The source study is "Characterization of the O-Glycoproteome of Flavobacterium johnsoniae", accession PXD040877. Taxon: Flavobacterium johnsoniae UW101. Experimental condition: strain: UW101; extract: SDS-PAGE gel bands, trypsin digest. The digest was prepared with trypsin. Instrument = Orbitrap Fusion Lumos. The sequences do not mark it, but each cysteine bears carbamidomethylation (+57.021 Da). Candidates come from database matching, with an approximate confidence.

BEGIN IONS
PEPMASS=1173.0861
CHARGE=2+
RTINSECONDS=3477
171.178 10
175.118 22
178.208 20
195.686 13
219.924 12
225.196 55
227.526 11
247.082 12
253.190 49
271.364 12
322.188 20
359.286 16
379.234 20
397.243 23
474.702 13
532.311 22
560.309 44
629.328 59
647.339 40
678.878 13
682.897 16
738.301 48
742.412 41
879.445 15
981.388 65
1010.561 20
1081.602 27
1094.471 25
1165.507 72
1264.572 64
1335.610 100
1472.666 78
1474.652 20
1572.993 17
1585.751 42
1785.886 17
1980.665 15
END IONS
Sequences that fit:
1) [Delta:H(2)C(2)]-IISGYSILHAVALGADMCNSAR (90%)
Modified residues: an acetaldehyde adduct on the N-terminus | Monoisotopic mass: 2344.1668 Da | Explained intensity: 83% | Measured neutral mass: 2344.158 Da
Fragment assignments: 175.118 is y1 | 225.196 is a2 | 253.190 is b2 | 322.188 is int(LHA) | 379.234 is b4-H2O | 397.243 is b4 | 532.311 is a5 | 560.309 is b5 | 629.328 is b6-H2O | 647.339 is b6 | 682.897 is b13²⁺ | 738.301 is y6 | 742.412 is b7-H2O | 981.388 is y9 | 1010.561 is b9 | 1081.602 is b10 | 1094.471 is y10 | 1165.507 is y11 | 1264.572 is y12 | 1335.610 is y13 | 1472.666 is y14 | 1585.751 is y15 | 1785.886 is y17